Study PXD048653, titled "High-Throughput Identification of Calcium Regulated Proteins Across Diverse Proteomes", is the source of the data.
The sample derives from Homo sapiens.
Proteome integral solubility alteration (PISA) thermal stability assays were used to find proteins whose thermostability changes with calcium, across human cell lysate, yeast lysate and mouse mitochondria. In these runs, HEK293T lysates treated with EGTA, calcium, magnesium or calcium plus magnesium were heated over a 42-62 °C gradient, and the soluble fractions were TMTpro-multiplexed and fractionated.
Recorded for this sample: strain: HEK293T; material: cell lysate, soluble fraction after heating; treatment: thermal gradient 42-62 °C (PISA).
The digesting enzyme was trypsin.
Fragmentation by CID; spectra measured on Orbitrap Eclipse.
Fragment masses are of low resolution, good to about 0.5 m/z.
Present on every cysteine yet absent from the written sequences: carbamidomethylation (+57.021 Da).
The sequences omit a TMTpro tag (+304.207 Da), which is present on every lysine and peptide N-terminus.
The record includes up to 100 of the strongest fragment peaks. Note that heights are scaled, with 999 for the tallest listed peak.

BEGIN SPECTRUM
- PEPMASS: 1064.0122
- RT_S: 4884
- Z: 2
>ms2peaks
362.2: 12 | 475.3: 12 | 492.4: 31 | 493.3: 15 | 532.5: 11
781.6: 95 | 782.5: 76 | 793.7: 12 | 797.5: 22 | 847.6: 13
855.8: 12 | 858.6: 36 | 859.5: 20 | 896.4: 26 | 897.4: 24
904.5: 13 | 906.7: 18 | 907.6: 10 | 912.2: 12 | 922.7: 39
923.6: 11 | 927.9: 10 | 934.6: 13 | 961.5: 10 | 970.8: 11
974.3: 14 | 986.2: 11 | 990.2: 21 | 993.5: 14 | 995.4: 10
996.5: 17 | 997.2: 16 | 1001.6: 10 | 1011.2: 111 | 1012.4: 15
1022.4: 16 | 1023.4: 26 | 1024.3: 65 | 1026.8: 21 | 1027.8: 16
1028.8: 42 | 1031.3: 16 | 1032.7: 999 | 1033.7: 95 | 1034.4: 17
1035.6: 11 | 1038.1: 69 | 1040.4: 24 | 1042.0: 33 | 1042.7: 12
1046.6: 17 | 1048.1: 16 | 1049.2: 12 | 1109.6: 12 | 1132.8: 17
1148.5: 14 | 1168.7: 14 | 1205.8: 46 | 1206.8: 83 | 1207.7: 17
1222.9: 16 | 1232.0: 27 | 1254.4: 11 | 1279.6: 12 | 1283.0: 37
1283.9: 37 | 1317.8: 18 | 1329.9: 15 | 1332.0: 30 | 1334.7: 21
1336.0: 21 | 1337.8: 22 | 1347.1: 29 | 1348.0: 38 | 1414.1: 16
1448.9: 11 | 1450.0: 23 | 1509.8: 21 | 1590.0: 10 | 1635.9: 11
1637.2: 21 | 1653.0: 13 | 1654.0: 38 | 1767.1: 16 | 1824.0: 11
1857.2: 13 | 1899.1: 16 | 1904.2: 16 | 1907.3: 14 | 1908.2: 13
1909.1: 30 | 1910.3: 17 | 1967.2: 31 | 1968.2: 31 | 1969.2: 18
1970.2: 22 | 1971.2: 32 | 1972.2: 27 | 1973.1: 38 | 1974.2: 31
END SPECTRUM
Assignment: GIGM[+15.9949]NEPLVDCEGYPR 90%
PTMs: oxidation on M4
Chemical formula: C84[13C]7H144N22[15N]2O30S2
Monoisotopic mass: 2126.0097 Da
Precursor mass error: +0.1 ppm
Protein: 26S proteasome non-ATPase regulatory subunit 9 (PSMD9, O00233)
Position in protein: 49-64
Residues whose order the peaks leave open: G1-N5, P7-V9, C11-E12, G13-R16
Labelled peaks:
492.4  y4
781.6  y6
896.4  y7
1205.8  y10
1334.7  y11
922.7  b6
1232.0  b9
1347.1  b10
923.6  b6 M+1